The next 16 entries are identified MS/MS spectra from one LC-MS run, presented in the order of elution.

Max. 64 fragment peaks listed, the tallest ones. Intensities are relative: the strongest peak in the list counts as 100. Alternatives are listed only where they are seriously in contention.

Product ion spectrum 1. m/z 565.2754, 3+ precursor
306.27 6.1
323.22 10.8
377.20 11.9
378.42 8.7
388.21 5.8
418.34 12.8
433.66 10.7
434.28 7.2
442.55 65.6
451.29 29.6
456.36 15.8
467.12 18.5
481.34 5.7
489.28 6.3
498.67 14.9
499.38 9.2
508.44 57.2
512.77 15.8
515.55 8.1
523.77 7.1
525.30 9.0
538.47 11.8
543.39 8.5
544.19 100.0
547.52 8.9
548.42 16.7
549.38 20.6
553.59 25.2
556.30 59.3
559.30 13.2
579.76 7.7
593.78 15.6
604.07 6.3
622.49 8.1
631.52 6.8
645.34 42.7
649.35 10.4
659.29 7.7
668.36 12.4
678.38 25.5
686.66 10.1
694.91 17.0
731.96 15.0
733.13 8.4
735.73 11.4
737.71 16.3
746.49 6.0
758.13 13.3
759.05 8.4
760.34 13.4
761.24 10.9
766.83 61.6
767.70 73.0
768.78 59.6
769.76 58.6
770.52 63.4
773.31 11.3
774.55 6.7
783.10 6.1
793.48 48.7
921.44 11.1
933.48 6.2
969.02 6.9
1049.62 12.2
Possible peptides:
1. (+304.21)-LMEDQQHMAMR 0.99
Calculated mass: 1692.8071 Da | Bond coverage: 10 of 10 | Protein: MHC class II regulatory factor RFX1 (RFX1, P22670) | Position in protein: 520-530 | Measured neutral mass: 1692.804 Da
Peaks accounted for: 306.27 y2+, 323.22 y5++, 377.20 y3+, 418.34 b1+, 451.29 y7++, 508.44 y4+ or y8++, 525.30 b6++, 549.38 b2+, 559.30 precursor-H2O+++, 593.78 b7++, 645.34 y5+, 659.29 b8++, 678.38 b3+, 694.91 b9++, 760.34 b10++, 773.31 y6+, 793.48 b4+, 921.44 b5+, 1049.62 b6+

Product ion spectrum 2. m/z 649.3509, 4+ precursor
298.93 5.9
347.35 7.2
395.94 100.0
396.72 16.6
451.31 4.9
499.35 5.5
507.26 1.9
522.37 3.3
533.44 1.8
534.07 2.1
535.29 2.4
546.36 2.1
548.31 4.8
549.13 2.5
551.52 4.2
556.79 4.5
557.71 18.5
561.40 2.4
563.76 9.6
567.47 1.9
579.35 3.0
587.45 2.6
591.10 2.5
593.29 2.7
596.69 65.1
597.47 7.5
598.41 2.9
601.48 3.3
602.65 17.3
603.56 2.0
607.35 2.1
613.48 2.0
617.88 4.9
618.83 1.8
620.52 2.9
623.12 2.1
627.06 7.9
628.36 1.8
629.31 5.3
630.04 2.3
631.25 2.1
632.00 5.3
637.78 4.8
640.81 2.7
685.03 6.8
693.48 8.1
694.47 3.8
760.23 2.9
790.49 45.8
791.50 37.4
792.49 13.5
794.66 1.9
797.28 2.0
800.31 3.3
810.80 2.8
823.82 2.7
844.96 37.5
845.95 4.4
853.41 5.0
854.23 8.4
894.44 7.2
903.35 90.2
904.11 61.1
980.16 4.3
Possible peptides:
1. (+304.21)-TLSSPSNRPSGETSVPPPPAVGR 0.99
Calculated mass: 2593.3785 Da | Bond coverage: 2 of 22 | Protein: Ataxin-2-like protein (ATXN2L, Q8WWM7) | Position in protein: 421-443 | Measured neutral mass: 2593.374 Da
Peaks accounted for: 395.94 y8++ or b5++, 499.35 y5+, 579.35 y6-NH3+, 602.65 y18+++, 693.48 y7+ or b4+, 790.49 y8+ or b5+, 903.35 y18++ or b15++

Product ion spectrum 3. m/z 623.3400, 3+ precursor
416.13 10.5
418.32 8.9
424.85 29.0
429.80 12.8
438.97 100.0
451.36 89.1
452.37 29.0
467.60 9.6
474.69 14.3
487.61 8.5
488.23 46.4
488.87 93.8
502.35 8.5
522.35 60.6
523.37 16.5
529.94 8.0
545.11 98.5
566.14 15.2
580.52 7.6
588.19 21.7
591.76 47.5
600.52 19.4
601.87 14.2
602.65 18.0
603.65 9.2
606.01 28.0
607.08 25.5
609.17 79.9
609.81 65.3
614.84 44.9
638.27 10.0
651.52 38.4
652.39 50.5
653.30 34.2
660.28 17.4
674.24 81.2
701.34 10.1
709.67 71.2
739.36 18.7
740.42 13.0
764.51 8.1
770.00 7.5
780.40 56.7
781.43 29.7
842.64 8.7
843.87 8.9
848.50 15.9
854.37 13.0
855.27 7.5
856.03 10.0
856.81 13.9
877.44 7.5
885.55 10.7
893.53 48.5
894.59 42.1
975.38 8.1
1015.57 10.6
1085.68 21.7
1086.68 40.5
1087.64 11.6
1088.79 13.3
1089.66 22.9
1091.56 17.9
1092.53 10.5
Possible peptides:
1. (+304.21)-MTDSHVLEEAK(+304.21) 0.99
Calculated mass: 1867.0006 Da | Bond coverage: 8 of 10 | Protein: Histone acetyltransferase KAT2B (KAT2B, Q92831) | Position in protein: 431-441 | Measured neutral mass: 1866.998 Da
Peaks accounted for: 429.80 b5-H2O++, 438.97 b5++, 451.36 y1+, 452.37 y1+ M+1, 488.23 b6++, 522.35 y2+, 523.37 y2+ M+1, 545.11 b7++, 609.81 b8++, 651.52 y3+, 652.39 b3+, 674.24 b9++, 709.67 b10++, 739.36 b4+, 780.40 y4+, 781.43 y4+ M+1, 893.53 y5+

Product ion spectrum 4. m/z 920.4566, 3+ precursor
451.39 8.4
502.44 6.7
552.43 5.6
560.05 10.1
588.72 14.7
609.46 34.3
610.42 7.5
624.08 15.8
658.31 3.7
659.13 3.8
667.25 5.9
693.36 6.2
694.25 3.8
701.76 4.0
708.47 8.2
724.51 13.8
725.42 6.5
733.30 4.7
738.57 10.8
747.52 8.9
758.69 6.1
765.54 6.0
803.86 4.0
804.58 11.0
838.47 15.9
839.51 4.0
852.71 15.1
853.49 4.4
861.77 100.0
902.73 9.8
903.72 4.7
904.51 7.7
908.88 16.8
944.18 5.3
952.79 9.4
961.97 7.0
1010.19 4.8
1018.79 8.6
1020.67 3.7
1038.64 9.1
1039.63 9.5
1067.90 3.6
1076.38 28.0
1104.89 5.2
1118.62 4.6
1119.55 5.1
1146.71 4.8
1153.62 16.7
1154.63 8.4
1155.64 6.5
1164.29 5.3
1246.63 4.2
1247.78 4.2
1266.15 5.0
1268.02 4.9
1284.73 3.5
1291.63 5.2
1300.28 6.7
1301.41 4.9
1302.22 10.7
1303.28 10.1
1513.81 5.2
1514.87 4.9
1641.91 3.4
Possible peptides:
1. (+304.21)-QFQGHTDGASC(+57.02)IDISNDGTK(+304.21) 0.99
Calculated mass: 2758.3478 Da | Bond coverage: 13 of 19 | Measured neutral mass: 2758.348 Da
Peaks accounted for: 451.39 y1+, 502.44 b6++, 560.05 b7++, 588.72 b8++, 609.46 y3+, 610.42 y3+ M+1, 624.08 b9++, 708.47 b3+, 724.51 y4+, 725.42 y4+ M+1, 738.57 b11-H2O++, 747.52 b11++ or b4-H2O+, 765.54 b4+, 803.86 b12++, 838.47 y5+, 839.51 y5+ M+1, 852.71 b13-H2O++, 861.77 b13++, 952.79 b15-H2O++, 1018.79 b16++, 1020.67 y7-H2O+, 1038.64 y7+, 1076.38 b17++, 1118.62 b7+, 1153.62 y8+, 1154.63 y8+ M+1, 1164.29 y19++, 1246.63 b9+, 1513.81 y11+, 1514.87 y11+ M+1, 1641.91 y13+

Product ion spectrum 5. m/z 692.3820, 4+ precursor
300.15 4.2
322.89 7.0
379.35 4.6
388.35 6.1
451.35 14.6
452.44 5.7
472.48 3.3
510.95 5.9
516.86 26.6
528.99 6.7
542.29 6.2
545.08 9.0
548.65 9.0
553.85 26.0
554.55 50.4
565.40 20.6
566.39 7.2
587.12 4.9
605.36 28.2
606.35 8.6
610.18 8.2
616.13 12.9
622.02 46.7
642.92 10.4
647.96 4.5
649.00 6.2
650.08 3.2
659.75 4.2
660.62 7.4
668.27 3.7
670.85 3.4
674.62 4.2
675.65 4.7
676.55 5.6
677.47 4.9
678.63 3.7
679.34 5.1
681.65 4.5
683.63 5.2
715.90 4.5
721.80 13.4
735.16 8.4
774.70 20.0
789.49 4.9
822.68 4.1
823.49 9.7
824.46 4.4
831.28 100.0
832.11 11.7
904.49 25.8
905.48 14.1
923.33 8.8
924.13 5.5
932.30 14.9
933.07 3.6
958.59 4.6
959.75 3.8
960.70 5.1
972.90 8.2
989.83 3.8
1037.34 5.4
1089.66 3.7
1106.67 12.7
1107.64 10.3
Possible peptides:
1. (+304.21)-DGQPSDPNK(+304.21)LPSVEENK(+304.21) 0.99
Calculated mass: 2765.5017 Da | Bond coverage: 8 of 16 | Protein: Nuclear receptor coactivator 6 (NCOA6, Q14686) | Position in protein: 1461-1477 | Measured neutral mass: 2765.499 Da
Peaks accounted for: 451.35 y1+, 452.44 y1+ M+1, 553.85 y7++, 565.40 y2+, 566.39 y2+ M+1, 605.36 b3+, 606.35 b3+ M+1, 622.02 y11+++, 721.80 y14+++, 774.70 b9++, 789.49 b5+, 823.49 y4+, 824.46 y4+ M+1, 831.28 b10++, 904.49 b6+, 923.33 b12++ or y11-H2O++, 932.30 y11++, 972.90 b13++, 989.83 y12++, 1106.67 y7+, 1107.64 y7+ M+1

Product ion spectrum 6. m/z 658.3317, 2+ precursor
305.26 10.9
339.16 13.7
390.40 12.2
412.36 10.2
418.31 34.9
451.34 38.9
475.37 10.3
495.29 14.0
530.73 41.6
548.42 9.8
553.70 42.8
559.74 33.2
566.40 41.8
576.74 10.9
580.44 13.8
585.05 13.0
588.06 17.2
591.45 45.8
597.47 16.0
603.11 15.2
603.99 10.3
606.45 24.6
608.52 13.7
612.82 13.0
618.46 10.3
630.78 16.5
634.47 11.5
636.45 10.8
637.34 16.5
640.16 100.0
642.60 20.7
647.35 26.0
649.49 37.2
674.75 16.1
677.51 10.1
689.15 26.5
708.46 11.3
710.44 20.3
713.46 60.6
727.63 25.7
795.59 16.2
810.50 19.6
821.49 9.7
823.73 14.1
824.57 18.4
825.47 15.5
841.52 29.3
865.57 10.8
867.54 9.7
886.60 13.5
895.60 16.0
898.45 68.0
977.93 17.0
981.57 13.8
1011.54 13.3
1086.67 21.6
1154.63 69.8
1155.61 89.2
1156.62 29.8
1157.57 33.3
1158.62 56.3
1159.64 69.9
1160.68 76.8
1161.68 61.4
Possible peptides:
1. (+304.21)-LGMGFGNC(+57.02)R 0.90
Calculated mass: 1314.6498 Da | Bond coverage: 6 of 8 | Protein: ADP-ribosylation factor GTPase-activating protein 3 (ARFGAP3, Q9NP61) | Position in protein: 305-313 | Measured neutral mass: 1314.649 Da
Peaks accounted for: 390.40 a1+, 418.31 b1+, 475.37 b2+, 606.45 b3+, 649.49 precursor-H2O++, 710.44 y6+, 810.50 b5+, 841.52 y7+, 867.54 b6+, 898.45 y8+, 981.57 b7+

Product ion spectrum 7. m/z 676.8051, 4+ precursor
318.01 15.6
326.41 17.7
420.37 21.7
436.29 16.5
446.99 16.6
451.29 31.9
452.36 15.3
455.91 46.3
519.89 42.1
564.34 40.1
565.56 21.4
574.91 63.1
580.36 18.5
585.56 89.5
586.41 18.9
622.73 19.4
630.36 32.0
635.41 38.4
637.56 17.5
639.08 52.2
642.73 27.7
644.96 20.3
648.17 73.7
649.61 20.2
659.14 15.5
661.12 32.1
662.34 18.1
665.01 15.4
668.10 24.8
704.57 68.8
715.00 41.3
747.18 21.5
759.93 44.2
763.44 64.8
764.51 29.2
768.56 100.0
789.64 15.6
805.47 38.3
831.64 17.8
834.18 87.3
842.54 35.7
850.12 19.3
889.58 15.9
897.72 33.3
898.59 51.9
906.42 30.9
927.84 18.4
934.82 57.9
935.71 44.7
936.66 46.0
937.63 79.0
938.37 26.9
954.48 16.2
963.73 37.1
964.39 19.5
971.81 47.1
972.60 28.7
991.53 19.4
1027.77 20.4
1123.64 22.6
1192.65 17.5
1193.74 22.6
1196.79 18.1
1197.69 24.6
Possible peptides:
1. (+304.21)-MQAQM(+15.99)QMQMQGGDGDGGALGHHV 0.95
Calculated mass: 2703.1947 Da | Bond coverage: 11 of 22 | Protein: Septin-2 (SEPTIN2, Q15019) | Position in protein: 339-361 | Measured neutral mass: 2703.191 Da
Peaks accounted for: 436.29 b1+, 564.34 b2+, 574.91 y13++, 635.41 b3+, 639.08 y14++, 648.17 y19+++, 704.57 y15++, 747.18 y8+, 763.44 b4+, 764.51 b4+ M+1, 768.56 y16++, 834.18 y17++, 897.72 y18++, 971.81 y19++

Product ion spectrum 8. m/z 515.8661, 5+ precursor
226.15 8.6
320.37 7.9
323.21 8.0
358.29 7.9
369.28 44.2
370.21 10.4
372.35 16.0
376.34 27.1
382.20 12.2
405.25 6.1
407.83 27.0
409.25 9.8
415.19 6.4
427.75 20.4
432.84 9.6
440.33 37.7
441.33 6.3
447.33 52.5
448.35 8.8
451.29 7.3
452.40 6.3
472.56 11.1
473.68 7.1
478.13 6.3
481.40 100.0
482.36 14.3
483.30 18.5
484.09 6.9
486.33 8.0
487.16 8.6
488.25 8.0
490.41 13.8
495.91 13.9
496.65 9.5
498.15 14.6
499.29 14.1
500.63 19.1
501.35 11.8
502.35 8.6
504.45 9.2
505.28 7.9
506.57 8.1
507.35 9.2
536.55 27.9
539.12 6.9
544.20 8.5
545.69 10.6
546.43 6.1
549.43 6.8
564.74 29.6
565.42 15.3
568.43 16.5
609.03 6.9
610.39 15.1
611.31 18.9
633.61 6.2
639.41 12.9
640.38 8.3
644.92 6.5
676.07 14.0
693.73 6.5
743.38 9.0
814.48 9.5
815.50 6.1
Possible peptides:
1. (+304.21)-AAAPQAWAGPMEEPPQAQAPPR 0.99
Calculated mass: 2574.2974 Da | Bond coverage: 11 of 21 | Protein: Drebrin (DBN1, Q16643) | Position in protein: 391-412 | Measured neutral mass: 2574.294 Da
Peaks accounted for: 320.37 y6++, 369.28 y3+, 370.21 y3+ M+1, 376.34 b1+, 432.84 y8++, 440.33 y4+, 441.33 y4+ M+1, 447.33 b2+, 448.35 b2+ M+1, 481.40 y9++, 490.41 a3+, 568.43 y5+, 610.39 y11++, 639.41 y6+, 676.07 y12++, 743.38 b12++ or b5+, 814.48 b6+, 815.50 b6+ M+1

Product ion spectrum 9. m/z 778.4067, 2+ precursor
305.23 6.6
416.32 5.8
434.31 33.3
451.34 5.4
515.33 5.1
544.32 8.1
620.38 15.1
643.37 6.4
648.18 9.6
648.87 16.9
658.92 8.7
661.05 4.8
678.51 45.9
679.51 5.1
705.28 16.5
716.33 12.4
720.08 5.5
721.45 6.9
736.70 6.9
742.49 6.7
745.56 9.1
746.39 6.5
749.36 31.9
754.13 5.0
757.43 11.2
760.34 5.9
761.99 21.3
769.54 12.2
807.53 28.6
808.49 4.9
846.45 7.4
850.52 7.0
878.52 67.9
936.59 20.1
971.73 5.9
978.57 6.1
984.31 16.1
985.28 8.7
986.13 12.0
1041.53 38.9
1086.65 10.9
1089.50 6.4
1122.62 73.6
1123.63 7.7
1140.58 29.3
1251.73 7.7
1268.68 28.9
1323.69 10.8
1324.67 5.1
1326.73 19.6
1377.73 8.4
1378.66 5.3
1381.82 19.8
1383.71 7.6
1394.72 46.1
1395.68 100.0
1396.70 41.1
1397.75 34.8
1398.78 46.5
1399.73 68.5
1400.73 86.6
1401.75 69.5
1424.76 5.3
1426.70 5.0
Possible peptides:
1. (+304.21)-EWEEYVQIR 0.99
Calculated mass: 1554.8003 Da | Bond coverage: 8 of 8 | Protein: Actin-histidine N-methyltransferase (SETD3, Q86TU7) | Position in protein: 46-54 | Measured neutral mass: 1554.799 Da
Peaks accounted for: 416.32 y3+, 434.31 b1+, 515.33 y4+, 620.38 b2+, 678.51 y5+, 679.51 y5+ M+1, 721.45 a3+, 749.36 b3+, 769.54 precursor-H2O++, 807.53 y6+, 808.49 y6+ M+1, 850.52 a4+, 878.52 b4+, 936.59 y7+, 1041.53 b5+, 1122.62 y8+, 1140.58 b6+, 1251.73 b7-NH3+, 1268.68 b7+, 1381.82 b8+

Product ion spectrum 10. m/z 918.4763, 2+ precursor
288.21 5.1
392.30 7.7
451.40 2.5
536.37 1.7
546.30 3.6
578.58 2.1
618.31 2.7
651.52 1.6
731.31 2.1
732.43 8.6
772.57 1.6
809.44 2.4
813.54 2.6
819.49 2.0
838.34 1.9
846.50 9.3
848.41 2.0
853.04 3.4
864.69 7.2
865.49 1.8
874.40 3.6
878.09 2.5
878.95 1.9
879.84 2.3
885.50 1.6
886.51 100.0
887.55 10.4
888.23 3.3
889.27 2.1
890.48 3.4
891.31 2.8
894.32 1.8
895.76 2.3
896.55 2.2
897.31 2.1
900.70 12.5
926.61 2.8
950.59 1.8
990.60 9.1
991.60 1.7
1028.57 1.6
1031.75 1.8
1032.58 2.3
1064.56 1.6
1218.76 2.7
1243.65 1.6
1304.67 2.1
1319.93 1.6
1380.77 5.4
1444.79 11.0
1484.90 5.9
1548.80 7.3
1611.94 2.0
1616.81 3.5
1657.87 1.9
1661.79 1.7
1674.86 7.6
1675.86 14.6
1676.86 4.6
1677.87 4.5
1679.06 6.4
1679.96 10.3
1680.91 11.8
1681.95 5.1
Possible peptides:
1. (+304.21)-SPELDAM(+15.99)AALNDIR 0.90
Calculated mass: 1834.9420 Da | Bond coverage: 5 of 13 | Protein: N-chimaerin (CHN1, P15882) | Position in protein: 429-442 | Measured neutral mass: 1834.938 Da
Peaks accounted for: 288.21 y2+, 392.30 b1+, 451.40 y8-H2O++, 618.31 b3+, 846.50 b5+, 990.60 y9+, 991.60 y9+ M+1, 1064.56 b7+, 1218.76 y11+, 1444.79 y13+, 1548.80 b12+

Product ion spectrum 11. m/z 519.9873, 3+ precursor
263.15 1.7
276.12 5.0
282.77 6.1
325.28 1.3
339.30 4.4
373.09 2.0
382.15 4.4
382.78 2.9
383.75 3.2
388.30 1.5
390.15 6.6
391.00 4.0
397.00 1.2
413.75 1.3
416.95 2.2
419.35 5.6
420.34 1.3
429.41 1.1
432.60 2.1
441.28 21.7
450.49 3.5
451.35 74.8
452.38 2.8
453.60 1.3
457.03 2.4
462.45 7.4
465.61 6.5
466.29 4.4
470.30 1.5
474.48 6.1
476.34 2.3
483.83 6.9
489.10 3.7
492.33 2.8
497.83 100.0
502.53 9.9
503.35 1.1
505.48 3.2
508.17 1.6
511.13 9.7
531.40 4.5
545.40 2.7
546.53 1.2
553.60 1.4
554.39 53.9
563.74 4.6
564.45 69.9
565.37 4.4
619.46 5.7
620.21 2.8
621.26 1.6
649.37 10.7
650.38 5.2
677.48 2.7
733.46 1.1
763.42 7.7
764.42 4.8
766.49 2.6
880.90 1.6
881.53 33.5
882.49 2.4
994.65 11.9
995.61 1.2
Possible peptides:
1. (+304.21)-TVNFDIIK(+304.21) 0.99
Calculated mass: 1556.9423 Da | Bond coverage: 6 of 7 | Protein: Origin recognition complex subunit 5 (ORC5, O43913) | Position in protein: 422-429 | Measured neutral mass: 1556.940 Da
Peaks accounted for: 282.77 y2++, 339.30 y3++, 383.75 b4++, 441.28 b5++, 451.35 y1+, 452.38 y1+ M+1, 497.83 b6++, 505.48 b2+, 545.40 b7-H2O++, 554.39 b7++, 564.45 y2+, 565.37 y2+ M+1, 619.46 b3+, 677.48 y3+, 766.49 b4+, 881.53 b5+, 882.49 b5+ M+1, 994.65 b6+, 995.61 b6+ M+1

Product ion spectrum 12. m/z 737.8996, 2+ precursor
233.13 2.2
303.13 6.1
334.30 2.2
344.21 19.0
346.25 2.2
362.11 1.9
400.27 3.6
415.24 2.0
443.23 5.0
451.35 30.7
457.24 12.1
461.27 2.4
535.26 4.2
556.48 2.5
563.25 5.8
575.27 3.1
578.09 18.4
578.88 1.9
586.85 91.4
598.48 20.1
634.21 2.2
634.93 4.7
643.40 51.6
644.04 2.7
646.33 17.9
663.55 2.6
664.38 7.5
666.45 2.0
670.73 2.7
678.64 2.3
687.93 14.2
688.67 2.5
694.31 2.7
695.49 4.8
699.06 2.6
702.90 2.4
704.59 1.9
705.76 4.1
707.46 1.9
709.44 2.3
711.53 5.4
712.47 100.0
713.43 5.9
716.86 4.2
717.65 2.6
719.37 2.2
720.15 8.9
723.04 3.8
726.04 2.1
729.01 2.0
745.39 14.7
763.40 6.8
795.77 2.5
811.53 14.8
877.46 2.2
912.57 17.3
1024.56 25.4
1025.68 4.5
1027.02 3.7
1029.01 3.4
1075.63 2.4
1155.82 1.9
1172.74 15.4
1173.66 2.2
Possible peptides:
1. (+42.01)-M(+15.99)LPYTVNFK(+304.21) 0.99
Calculated mass: 1473.7862 Da | Bond coverage: 8 of 8 | Protein: WD repeat-containing protein 11 (WDR11, Q9BZH6) | Position in protein: 1-9 | Measured neutral mass: 1473.785 Da
Peaks accounted for: 303.13 b2+, 400.27 b3+, 451.35 y1+, 457.24 y5++, 535.26 a4+, 563.25 b4+, 578.09 y7-H2O++, 586.85 y7++, 598.48 y2+, 643.40 y8++, 646.33 b5-H2O+, 664.38 b5+, 695.49 y3-NH3+, 712.47 y3+, 713.43 y3+ M+1, 729.01 precursor-H2O++, 745.39 b6-H2O+, 763.40 b6+, 811.53 y4+, 877.46 b7+, 912.57 y5+, 1024.56 b8+, 1025.68 b8+ M+1, 1075.63 y6+, 1172.74 y7+, 1173.66 y7+ M+1

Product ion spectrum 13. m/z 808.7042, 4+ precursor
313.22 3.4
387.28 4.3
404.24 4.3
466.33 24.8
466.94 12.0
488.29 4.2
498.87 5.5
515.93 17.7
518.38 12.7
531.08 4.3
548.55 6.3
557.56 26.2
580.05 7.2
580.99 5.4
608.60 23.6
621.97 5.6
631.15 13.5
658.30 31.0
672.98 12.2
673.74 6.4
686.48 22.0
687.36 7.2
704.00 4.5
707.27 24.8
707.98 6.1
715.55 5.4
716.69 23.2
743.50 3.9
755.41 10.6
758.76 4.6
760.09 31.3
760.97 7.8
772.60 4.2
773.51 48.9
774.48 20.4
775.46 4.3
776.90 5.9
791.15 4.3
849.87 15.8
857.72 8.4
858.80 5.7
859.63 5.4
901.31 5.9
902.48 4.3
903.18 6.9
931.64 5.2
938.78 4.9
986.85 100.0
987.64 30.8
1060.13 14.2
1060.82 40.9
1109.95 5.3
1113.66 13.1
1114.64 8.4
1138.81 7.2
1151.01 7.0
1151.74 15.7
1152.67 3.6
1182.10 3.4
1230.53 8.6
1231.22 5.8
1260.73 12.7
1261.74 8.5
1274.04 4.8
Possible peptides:
1. (+304.21)-VNPASPSGVFPASVVSSEGQVPNLK(+304.21)R 0.99
Calculated mass: 3230.7909 Da | Bond coverage: 13 of 25 | Protein: tRNA wybutosine-synthesizing protein 4 (LCMT2, O60294) | Position in protein: 332-357 | Measured neutral mass: 3230.788 Da
Peaks accounted for: 404.24 b1+, 466.33 y5++, 515.93 y6++, 518.38 b2+, 557.56 b9++, 580.05 y7++, 608.60 y8++, 658.30 y16+++, 672.98 y9++, 686.48 b4+, 687.36 b4+ M+1, 707.27 y17+++, 716.69 y10++, 755.41 b5-H2O+, 760.09 y11++, 773.51 b5+, 774.48 b5+ M+1, 849.87 y22+++ or y13-H2O++, 857.72 b15++, 931.64 y5+, 986.85 y16++, 1060.13 y17++, 1113.66 b9+, 1114.64 b9+ M+1, 1230.53 y21++, 1260.73 b10+, 1261.74 b10+ M+1

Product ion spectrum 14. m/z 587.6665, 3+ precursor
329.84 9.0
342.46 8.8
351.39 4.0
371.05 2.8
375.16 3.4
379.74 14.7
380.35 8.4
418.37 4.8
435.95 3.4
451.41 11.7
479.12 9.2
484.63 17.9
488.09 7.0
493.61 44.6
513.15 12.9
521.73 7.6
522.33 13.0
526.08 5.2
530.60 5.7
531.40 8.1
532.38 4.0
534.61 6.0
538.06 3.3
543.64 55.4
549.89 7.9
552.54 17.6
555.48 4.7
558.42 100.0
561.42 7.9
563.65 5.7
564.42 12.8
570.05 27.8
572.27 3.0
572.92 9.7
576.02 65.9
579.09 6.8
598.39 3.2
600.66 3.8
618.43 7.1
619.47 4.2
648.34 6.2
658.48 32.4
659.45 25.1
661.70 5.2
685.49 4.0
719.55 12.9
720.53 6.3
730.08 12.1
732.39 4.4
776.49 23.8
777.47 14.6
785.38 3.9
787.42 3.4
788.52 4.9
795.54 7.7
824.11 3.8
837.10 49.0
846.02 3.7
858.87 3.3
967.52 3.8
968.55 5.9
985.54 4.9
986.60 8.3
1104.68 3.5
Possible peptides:
1. (+304.21)-LLSTGPTEPWSIR 0.99
Calculated mass: 1759.9793 Da | Bond coverage: 9 of 12 | Protein: Bromodomain-containing protein 8 (BRD8, Q9H0E9) | Position in protein: 10-22 | Measured neutral mass: 1759.978 Da
Peaks accounted for: 329.84 y5++, 375.16 y3+, 418.37 b1+, 479.12 b7-H2O++, 493.61 y8++, 531.40 b2+, 543.64 b8-H2O++, 552.54 b8++, 561.42 y4+, 618.43 b3+, 658.48 y5+, 719.55 b4+, 720.53 b4+ M+1, 776.49 b5+, 777.47 b5+ M+1, 787.42 y6+, 985.54 y8+

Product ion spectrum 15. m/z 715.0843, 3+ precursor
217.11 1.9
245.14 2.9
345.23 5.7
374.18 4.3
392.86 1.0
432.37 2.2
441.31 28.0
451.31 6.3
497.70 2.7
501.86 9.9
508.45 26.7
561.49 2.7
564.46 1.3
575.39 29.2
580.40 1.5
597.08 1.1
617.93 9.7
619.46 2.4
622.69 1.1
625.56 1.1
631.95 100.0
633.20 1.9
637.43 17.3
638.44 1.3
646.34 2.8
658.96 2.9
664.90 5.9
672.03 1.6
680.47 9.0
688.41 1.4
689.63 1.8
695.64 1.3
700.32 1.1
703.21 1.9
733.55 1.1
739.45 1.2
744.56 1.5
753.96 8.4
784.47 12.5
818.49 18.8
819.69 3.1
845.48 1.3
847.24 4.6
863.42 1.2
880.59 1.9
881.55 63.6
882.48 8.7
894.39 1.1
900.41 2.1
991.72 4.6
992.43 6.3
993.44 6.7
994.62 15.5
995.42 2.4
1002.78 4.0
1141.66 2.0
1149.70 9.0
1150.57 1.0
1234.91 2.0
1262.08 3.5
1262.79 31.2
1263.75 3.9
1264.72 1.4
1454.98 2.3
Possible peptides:
1. (+304.21)-RIDALEFLPFEGK(+304.21) 0.99
Calculated mass: 2142.2334 Da | Bond coverage: 8 of 12 | Protein: tRNA (guanine(10)-N(2))-methyltransferase TRMT11 (TRMT11, Q7Z4G4) | Position in protein: 127-139 | Measured neutral mass: 2142.231 Da
Peaks accounted for: 345.23 b3++, 441.31 y5++, 451.31 y1+, 497.70 y6++, 501.86 b6++, 508.45 y2+, 575.39 b7++, 619.46 y3-H2O+, 631.95 b8++, 637.43 y3+, 638.44 y3+ M+1, 680.47 b9++, 753.96 b10++, 784.47 y4+, 818.49 b11++, 847.24 b12++, 881.55 y5+, 882.48 y5+ M+1, 994.62 y6+, 995.42 y6+ M+1, 1002.78 b6+, 1141.66 y7+, 1149.70 b7+, 1150.57 b7+ M+1, 1262.79 b8+, 1263.75 b8+ M+1, 1454.98 y10+

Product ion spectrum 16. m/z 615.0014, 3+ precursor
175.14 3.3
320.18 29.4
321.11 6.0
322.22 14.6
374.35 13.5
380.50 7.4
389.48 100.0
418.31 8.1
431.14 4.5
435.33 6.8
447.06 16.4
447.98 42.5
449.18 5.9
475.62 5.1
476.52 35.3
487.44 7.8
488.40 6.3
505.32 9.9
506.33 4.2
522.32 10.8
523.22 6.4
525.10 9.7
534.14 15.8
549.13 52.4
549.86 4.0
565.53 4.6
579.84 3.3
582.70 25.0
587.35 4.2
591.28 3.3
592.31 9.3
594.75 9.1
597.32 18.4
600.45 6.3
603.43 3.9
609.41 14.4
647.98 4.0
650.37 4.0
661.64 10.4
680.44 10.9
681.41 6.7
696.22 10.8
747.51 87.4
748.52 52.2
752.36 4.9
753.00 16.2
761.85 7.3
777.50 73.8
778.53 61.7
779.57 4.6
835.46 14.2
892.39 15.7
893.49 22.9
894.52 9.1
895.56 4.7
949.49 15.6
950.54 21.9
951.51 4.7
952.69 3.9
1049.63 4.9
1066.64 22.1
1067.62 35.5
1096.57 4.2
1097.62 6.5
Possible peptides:
1. (+304.21)-LSLEFGDPASSLFR 0.99
Calculated mass: 1841.9848 Da | Bond coverage: 11 of 13 | Protein: 2',5'-phosphodiesterase 12 (PDE12, Q6L8Q7) | Position in protein: 183-196 | Measured neutral mass: 1841.982 Da
Peaks accounted for: 175.14 y1+, 322.22 y2+, 374.35 b4++, 389.48 y7++, 418.31 b1+, 435.33 y3+, 447.06 y8++, 447.98 b5++, 476.52 b6++, 487.44 b2-H2O+, 505.32 b2+ or y4-NH3+, 522.32 y4+, 525.10 b7-H2O++, 534.14 b7++, 549.13 y10++, 582.70 b8++, 591.28 y5-H2O+, 592.31 y5-NH3+, 600.45 b3-H2O+, 609.41 y5+, 661.64 b10++, 680.44 y6+, 747.51 b4+, 748.52 b4+ M+1, 777.50 y7+, 892.39 y8+, 949.49 y9+, 1066.64 b7+, 1096.57 y10+

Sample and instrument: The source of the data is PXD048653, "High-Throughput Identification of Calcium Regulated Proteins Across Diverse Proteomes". The origin of the sample is Homo sapiens. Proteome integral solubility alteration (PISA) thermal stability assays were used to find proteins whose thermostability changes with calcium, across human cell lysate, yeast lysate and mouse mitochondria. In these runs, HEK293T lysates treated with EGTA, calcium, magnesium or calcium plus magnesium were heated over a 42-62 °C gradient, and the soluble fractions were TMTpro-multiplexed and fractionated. Recorded for this sample: strain: HEK293T; material: cell lysate, soluble fraction after heating; treatment: thermal gradient 42-62 °C (PISA); fraction: 2. Protease used: trypsin. MS instrument: Orbitrap Eclipse | fragmentation: CID. MS2 resolution: low (0.5 m/z tolerance).